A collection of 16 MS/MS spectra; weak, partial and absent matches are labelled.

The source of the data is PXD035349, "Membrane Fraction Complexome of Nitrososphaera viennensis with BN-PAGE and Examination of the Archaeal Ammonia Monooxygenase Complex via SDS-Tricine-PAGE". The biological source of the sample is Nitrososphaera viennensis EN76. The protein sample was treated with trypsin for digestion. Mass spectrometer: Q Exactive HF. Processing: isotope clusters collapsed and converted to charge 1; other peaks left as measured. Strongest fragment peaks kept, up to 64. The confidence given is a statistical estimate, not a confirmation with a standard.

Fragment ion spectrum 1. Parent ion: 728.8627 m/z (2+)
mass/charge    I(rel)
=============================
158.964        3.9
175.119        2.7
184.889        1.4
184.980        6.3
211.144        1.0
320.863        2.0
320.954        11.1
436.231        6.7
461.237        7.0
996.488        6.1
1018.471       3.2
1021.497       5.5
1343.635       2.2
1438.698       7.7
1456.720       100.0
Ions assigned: precursor at 1456.72 | b4 at 461.24 | y3 at 436.23 | y9 at 996.49 | b10 at 1021.50 | y1 at 175.12 | y12 at 1343.64 | b2 at 211.14
Proposed peptide: LPLDGFAGIDNFR + a sodium ion in place of a proton (+21.982 Da) (site open)
Estimated confidence: possible

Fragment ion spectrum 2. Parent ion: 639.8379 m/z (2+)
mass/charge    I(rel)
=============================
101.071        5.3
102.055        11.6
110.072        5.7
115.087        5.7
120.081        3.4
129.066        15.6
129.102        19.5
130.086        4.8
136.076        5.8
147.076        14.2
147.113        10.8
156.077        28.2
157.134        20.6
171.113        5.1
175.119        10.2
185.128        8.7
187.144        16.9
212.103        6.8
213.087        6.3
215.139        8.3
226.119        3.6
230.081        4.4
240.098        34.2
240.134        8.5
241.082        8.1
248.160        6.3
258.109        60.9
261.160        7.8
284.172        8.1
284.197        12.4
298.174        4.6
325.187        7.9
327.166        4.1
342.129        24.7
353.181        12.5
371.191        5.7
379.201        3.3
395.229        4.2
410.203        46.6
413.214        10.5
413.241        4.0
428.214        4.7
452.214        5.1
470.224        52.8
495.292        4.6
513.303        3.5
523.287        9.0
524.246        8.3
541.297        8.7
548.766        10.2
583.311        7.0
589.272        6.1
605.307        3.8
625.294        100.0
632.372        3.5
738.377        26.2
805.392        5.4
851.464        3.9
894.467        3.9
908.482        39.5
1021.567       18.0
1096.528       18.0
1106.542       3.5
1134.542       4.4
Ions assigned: y5 at 625.29 | b2 at 258.11 | internal PDEK at 470.22 | b4-H2O at 410.20 | y8 at 908.48 | b2-H2O at 240.10 | y1 at 156.08 | y6 at 738.38 | internal PDE at 342.13 | y9 at 1021.57 | b3-H2O at 353.18 | internal IGL at 284.20 | a1 at 102.06 | y3 at 413.21 | b5-H2O at 523.29 | b5 at 541.30 | y2 at 284.17 | b2-NH3 at 241.08 | internal PD at 213.09 | imm. H at 110.07 | b3 at 371.19 | imm. Q at 101.07 | internal IG at 171.11 | b4 at 428.21 | y7 at 851.46 | a5 at 513.30
Proposed peptide: EQIGLIPDEKH
Estimated confidence: confident
Molecular formula: C56H91N15O19
Protein: Uncharacterized protein (NVIE_004540, A0A060HGB8)
Position in protein: 70-80
Taxon: Nitrososphaera viennensis
Cleavage: one end was not made by the enzyme

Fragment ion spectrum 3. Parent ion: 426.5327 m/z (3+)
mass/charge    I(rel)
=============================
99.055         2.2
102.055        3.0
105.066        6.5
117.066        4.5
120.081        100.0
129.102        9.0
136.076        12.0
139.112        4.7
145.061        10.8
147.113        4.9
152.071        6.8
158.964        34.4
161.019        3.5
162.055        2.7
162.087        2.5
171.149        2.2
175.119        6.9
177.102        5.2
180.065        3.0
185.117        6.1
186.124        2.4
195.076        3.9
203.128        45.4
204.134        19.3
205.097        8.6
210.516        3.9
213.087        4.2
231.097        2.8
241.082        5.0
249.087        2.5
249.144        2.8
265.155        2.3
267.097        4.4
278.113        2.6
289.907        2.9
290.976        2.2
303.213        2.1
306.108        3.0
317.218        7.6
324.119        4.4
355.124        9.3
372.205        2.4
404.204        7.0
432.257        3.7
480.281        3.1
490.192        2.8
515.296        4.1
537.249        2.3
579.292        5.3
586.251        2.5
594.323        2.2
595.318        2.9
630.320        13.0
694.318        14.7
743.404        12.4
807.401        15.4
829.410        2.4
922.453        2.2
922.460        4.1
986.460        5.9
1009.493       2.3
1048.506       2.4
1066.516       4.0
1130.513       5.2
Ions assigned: imm. F at 120.08 | imm. Y at 136.08 | b2 at 205.10 | y1 at 175.12 | y7 at 986.46 | a2 at 177.10 | y9 at 1130.51 | imm. E at 102.06 | y8++ at 537.25 | y2 at 303.21
Proposed peptide: FGSYLDEM[Dioxidation]KR
Estimated confidence: unlikely

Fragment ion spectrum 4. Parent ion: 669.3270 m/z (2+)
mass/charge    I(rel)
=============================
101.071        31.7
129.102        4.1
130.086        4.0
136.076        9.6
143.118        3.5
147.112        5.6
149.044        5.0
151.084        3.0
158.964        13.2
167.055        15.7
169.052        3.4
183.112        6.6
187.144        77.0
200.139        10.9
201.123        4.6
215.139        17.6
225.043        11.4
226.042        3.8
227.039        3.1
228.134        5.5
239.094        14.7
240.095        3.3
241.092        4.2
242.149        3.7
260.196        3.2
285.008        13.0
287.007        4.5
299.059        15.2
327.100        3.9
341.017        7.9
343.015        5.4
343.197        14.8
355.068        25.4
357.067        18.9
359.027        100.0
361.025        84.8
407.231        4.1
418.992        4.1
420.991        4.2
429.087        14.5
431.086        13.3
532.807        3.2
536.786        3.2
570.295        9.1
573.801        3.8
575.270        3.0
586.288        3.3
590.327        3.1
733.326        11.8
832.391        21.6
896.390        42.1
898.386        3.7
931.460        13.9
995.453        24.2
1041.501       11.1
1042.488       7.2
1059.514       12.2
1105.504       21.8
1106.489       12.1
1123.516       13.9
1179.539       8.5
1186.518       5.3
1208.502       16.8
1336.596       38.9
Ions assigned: a2 at 187.14 | y6 at 896.39 | imm. Q at 101.07 | y7 at 995.45 | y6-CH4SO at 832.39 | b2 at 215.14 | b3 at 343.20 | y8 at 1123.52 | y7-CH4SO at 931.46 | y8-CH4SO at 1059.51 | y8-NH3 at 1106.49 | y5 at 733.33 | imm. Y at 136.08 | y4 at 570.30 | y1 at 147.11 | y3 at 407.23 | y1-H2O at 129.10 | y1-NH3 at 130.09 | y2 at 260.20
Proposed peptide: TLQVYM[Dioxidation]YM[Oxidation]IK
Estimated confidence: probable
Molecular formula: C60H96N12O18S2
Protein: Regulatory protein, ArsR (NVIE_004970, A0A060HN93)
Position in protein: 23-32
Taxon: Nitrososphaera viennensis

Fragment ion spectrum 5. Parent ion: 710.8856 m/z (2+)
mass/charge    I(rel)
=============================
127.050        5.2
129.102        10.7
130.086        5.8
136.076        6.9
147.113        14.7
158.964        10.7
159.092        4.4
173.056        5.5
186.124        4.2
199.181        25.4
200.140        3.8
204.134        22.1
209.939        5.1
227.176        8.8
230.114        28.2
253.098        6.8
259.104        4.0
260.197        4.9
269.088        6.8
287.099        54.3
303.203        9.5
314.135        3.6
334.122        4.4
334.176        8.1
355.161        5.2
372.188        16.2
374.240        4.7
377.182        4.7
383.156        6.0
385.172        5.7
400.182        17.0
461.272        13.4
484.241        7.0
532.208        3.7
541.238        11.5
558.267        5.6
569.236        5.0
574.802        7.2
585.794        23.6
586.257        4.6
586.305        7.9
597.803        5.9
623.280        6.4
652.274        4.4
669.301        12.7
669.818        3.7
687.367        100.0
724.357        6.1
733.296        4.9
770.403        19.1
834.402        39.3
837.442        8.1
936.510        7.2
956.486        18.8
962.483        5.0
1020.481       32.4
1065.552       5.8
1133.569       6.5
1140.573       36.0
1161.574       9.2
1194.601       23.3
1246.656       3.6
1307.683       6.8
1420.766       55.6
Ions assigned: precursor at 1420.77 | a2 at 199.18 | y10 at 1194.60 | y1 at 147.11 | y1-H2O at 129.10 | b10 at 1161.57 | b2 at 227.18 | y7 at 837.44 | y8 at 936.51 | y11 at 1307.68 | y6 at 724.36 | y10++ at 597.80 | y9 at 1065.55 | y1-NH3 at 130.09 | b8 at 962.48 | y2 at 260.20
Proposed peptide: LIEEVIQDAQLK + a sodium ion in place of a proton (+21.982 Da) (site open)
Estimated confidence: probable
Protein: histidine kinase (NVIE_001040, A0A060HFY7)
Position in protein: 446-457
Taxon: Nitrososphaera viennensis

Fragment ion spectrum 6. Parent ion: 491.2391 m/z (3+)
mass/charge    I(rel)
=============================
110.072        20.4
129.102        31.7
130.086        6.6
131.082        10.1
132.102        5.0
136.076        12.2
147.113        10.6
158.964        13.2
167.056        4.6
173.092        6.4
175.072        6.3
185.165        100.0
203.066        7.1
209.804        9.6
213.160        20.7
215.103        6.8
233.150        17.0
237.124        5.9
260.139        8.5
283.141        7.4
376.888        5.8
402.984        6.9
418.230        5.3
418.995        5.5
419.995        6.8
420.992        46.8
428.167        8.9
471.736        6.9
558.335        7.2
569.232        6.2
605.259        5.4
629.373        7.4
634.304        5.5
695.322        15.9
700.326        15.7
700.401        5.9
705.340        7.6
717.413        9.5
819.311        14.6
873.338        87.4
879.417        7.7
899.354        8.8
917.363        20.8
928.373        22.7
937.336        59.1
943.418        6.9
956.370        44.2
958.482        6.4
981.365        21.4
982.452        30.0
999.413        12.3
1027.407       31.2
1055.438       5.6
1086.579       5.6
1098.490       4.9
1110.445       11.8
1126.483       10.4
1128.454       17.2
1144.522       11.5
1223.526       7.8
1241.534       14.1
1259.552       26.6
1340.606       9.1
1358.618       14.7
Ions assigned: a2 at 185.17 | y12 at 1259.55 | b2 at 213.16 | imm. H at 110.07 | y2 at 233.15 | y7 at 700.33 | y13 at 1358.62 | y12-H2O at 1241.53 | y11 at 1144.52 | b13 at 1340.61 | y9++ at 471.74 | y1 at 132.10
Proposed peptide: LVDSDNKSGDHATL
Estimated confidence: confident
Molecular formula: C60H98N18O25
Protein: Uncharacterized protein (NVIE_017410, A0A060HKK3)
Position in protein: 139-152
Taxon: Nitrososphaera viennensis
Cleavage: one end was not made by the enzyme

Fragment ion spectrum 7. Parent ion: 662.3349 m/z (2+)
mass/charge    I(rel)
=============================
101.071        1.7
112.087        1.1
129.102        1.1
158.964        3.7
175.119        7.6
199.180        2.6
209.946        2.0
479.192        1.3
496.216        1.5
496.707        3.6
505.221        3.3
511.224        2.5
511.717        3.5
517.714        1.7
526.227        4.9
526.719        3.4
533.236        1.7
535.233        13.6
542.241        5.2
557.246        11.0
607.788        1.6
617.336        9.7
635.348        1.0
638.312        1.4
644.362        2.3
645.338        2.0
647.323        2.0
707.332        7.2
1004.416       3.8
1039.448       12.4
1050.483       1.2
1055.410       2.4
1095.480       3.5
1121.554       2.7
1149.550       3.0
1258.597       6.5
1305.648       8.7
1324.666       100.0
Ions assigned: none
Proposed peptide: unassigned

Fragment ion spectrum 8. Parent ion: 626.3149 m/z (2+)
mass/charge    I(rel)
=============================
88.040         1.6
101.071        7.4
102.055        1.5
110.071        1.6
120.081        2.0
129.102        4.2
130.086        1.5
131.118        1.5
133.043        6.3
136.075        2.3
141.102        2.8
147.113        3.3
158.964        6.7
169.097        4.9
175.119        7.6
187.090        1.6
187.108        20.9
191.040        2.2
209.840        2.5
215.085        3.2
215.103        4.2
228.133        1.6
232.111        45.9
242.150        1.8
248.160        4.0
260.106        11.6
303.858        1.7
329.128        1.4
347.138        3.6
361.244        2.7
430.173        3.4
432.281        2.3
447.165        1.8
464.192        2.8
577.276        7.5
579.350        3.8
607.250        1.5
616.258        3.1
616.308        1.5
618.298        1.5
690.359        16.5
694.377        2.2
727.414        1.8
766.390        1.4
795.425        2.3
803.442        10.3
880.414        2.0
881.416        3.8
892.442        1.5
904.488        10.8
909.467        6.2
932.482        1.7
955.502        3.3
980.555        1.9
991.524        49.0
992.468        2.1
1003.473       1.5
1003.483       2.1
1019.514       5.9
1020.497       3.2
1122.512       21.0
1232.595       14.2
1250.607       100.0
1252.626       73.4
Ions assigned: a2 at 187.11 | imm. Q at 101.07 | y8 at 909.47 | y9-H2O at 1019.51 | b2 at 215.10 | y1-H2O at 129.10 | y2 at 248.16 | y5 at 579.35 | y1 at 147.11 | y9-NH3 at 1020.50 | y3 at 361.24 | y4 at 432.28 | y7 at 795.43 | y6 at 694.38 | imm. F at 120.08 | a1 at 88.04 | y1-NH3 at 130.09 | y8-NH3 at 892.44
Proposed peptide: DVQNTDFALTK
Estimated confidence: probable
Molecular formula: C54H86N14O20
Protein: Uncharacterized protein (NVIE_003100, A0A060HCP5)
Position in protein: 166-176
Taxon: Nitrososphaera viennensis

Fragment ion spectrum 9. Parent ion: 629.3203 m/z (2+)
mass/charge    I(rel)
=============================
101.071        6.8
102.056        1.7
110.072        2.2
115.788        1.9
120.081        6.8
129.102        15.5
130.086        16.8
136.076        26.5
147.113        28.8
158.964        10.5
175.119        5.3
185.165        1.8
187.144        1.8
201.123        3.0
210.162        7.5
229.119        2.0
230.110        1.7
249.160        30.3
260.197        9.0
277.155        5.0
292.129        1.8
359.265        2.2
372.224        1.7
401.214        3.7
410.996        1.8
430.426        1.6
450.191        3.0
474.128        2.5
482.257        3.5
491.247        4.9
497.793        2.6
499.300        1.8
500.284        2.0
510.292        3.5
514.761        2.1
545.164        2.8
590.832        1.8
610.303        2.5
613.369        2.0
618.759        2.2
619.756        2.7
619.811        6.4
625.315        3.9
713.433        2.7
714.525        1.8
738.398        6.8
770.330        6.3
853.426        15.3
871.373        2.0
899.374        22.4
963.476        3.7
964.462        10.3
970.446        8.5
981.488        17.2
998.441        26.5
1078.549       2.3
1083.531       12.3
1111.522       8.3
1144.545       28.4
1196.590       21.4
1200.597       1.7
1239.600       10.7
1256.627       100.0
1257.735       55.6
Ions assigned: a2 at 249.16 | y1 at 147.11 | y9 at 1144.55 | b8 at 998.44 | imm. Y at 136.08 | b7 at 899.37 | y8 at 981.49 | y1-NH3 at 130.09 | y1-H2O at 129.10 | y7 at 853.43 | a9 at 1083.53 | y8-NH3 at 964.46 | y2 at 260.20 | a8 at 970.45 | b9 at 1111.52 | y6 at 738.40 | imm. Q at 101.07 | b2 at 277.16 | y8++ at 491.25 | y5 at 625.32 | y8-H2O at 963.48 | y4 at 510.29 | internal DI-CO at 201.12 | y3 at 359.27 | internal DI at 229.12 | internal YQ at 292.13
Proposed peptide: LYQDIDEVIK plus a sodium ion in place of a proton (+21.982 Da), site not determined
Estimated confidence: probable
Protein: A-type ATP synthase subunit I (atpI, A0A060HN12)
Position in protein: 62-71
Taxon: Nitrososphaera viennensis

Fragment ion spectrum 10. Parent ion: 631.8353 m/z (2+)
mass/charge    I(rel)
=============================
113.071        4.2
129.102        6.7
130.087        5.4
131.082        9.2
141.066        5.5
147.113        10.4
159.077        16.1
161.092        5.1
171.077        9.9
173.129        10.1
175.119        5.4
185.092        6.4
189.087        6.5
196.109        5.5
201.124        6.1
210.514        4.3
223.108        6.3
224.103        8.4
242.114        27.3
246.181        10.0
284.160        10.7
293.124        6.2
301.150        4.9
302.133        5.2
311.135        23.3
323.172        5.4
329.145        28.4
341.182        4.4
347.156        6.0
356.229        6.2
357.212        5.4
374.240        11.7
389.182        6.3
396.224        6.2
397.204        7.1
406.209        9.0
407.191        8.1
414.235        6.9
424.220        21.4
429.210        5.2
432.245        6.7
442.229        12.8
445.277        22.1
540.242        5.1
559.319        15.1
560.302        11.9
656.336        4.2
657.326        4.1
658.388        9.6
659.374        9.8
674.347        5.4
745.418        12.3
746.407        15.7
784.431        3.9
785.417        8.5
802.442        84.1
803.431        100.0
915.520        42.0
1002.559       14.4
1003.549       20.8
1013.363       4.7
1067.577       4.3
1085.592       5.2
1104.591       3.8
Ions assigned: y8 at 802.44 | y9 at 915.52 | b4-H2O at 329.15 | b3-H2O at 242.11 | y4 at 445.28 | b2 at 159.08 | y5 at 559.32 | y10 at 1002.56 | b5-H2O at 442.23 | y7 at 745.42 | y3 at 374.24 | y1 at 147.11 | internal SL-CO at 173.13 | y2 at 246.18 | internal TS-H2O at 171.08 | y6 at 658.39 | a2 at 131.08 | y8-NH3 at 785.42 | y1-H2O at 129.10 | internal TS at 189.09 | y3-H2O at 356.23 | internal SL at 201.12 | b4 at 347.16 | b2-H2O at 141.07 | y3-NH3 at 357.21 | y1-NH3 at 130.09 | y11-H2O at 1085.59 | internal TS-CO at 161.09 | internal SVN at 301.15 | y8-H2O at 784.43
Proposed peptide: GTTSLGSVNAQVK isolated at M+1
Estimated confidence: likely
Next best: GTTSLGSVN[Deamidated]AQVK (unlikely)
The 1 Da shift has two readings: isotope or deamidation.
Protein: Uncharacterized protein (NVIE_016740, A0A060HS03)
Position in protein: 89-101
Taxon: Nitrososphaera viennensis

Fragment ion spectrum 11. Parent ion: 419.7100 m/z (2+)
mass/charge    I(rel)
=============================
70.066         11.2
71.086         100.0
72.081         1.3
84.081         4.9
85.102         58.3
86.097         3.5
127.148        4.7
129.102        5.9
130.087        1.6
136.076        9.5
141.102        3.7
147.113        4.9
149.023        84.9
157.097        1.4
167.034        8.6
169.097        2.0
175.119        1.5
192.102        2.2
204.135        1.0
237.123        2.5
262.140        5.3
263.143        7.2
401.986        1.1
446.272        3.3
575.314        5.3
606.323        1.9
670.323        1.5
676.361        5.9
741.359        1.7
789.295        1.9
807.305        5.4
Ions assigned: imm. P at 70.07 | y1-H2O at 129.10 | imm. K-NH3 at 84.08 | y1 at 147.11 | a2 at 141.10 | b2 at 169.10 | y5-CH4SO at 606.32 | y6 at 741.36 | y1-NH3 at 130.09 | y5 at 670.32
Proposed peptide: PAFQM[Oxidation]TK
Estimated confidence: likely

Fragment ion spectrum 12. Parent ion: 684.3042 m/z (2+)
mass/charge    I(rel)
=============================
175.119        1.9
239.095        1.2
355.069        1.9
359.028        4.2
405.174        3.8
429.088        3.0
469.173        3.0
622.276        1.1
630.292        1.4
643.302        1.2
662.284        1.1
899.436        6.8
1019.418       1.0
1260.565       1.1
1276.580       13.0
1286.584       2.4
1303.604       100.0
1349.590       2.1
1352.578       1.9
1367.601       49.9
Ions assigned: precursor at 1367.60 | y8 at 899.44 | b4-CH4SO at 405.17 | b4 at 469.17 | y1 at 175.12 | y9-NH3 at 1019.42
Proposed peptide: M[Oxidation]ALDGQYTAFGR plus a sodium ion in place of a proton (+21.982 Da), site not determined
Estimated confidence: possible

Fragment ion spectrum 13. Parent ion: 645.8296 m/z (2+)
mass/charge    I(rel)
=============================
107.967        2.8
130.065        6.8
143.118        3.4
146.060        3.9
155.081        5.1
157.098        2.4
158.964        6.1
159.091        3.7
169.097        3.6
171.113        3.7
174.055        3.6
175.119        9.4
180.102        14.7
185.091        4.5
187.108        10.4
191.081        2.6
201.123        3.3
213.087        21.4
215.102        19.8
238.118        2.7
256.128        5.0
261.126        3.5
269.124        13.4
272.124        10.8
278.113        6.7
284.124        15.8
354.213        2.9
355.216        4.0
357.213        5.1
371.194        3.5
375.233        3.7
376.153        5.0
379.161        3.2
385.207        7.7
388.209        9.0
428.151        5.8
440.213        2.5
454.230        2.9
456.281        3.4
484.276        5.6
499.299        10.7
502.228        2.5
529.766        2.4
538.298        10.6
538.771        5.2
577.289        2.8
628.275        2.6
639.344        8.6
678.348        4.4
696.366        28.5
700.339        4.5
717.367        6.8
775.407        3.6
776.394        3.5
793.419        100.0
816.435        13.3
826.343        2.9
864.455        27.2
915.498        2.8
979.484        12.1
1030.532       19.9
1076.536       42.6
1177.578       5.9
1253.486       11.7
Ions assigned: y9 at 1030.53 | y7 at 816.44 | y5 at 499.30 | y1 at 175.12 | y6 at 717.37 | b3 at 376.15 | y6-NH3 at 700.34 | imm. W at 159.09 | b2 at 261.13 | y8 at 915.50
Proposed peptide: IM[Oxidation]DVVW[Dioxidation]PGGIR
Estimated confidence: possible

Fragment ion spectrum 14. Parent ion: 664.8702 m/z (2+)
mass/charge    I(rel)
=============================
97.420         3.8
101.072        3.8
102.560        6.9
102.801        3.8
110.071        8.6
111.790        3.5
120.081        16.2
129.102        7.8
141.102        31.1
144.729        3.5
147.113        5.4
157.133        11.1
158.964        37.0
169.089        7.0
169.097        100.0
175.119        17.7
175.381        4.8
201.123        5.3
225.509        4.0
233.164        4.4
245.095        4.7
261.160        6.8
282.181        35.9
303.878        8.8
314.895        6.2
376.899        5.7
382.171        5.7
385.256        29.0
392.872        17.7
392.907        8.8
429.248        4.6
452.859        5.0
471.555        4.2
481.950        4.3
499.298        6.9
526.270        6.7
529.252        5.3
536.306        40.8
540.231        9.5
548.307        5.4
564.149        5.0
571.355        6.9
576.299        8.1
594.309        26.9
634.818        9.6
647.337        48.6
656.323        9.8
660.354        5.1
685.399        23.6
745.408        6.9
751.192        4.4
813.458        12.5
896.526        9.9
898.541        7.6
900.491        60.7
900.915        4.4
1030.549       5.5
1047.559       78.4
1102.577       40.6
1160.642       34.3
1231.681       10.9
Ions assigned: b2 at 169.10 | y9 at 1047.56 | y8 at 900.49 | b3 at 282.18 | y10 at 1160.64 | a2 at 141.10 | y3 at 385.26 | y6 at 685.40 | y1 at 175.12 | imm. F at 120.08 | y7 at 813.46 | y11 at 1231.68 | y5 at 571.36 | internal IF at 261.16 | b4 at 429.25 | internal IF-CO at 233.16 | imm. Q at 101.07
Proposed peptide: PAIFSQNSVPLR
Estimated confidence: confident
Molecular formula: C60H97N17O17
Protein: Late embryogenesis abundant protein LEA-2 subgroup domain-containing protein (NVIE_013120, A0A060HQV1)
Position in protein: 103-114
Taxon: Nitrososphaera viennensis

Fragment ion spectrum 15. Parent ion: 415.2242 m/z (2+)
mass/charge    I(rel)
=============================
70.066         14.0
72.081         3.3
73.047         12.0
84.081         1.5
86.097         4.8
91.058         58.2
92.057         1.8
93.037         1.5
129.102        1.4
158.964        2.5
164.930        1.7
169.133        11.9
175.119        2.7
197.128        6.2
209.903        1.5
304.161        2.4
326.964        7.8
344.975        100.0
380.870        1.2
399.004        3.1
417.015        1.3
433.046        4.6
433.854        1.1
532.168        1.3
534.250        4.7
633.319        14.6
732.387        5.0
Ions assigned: y5 at 633.32 | imm. P at 70.07 | a2 at 169.13 | b2 at 197.13 | y6 at 732.39 | y4 at 534.25 | imm. V at 72.08 | y1 at 175.12 | y2 at 304.16
Proposed peptide: PVVTEER
Estimated confidence: confident
Molecular formula: C35H60N10O13
Protein: Putative glycosyltransferase (NVIE_004520, A0A060HM41)
Position in protein: 202-208
Taxon: Nitrososphaera viennensis

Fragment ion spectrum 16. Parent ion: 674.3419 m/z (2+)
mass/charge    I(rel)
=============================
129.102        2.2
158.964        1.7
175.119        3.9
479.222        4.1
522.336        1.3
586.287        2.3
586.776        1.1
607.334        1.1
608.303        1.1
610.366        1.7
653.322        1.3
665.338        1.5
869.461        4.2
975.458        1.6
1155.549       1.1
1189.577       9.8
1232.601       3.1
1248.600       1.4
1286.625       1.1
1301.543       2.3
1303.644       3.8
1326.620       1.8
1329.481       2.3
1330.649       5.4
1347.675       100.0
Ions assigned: precursor at 1347.68 | y7 at 869.46 | b4 at 479.22 | y1 at 175.12 | b8 at 975.46 | precursor-H2O++ at 665.34 | y10 at 1248.60 | b10-H2O at 1155.55 | y5 at 607.33
Proposed peptide: VNKDYVPHPTR, carrying a sodium ion in place of a proton (+21.982 Da) at an undetermined site
Estimated confidence: possible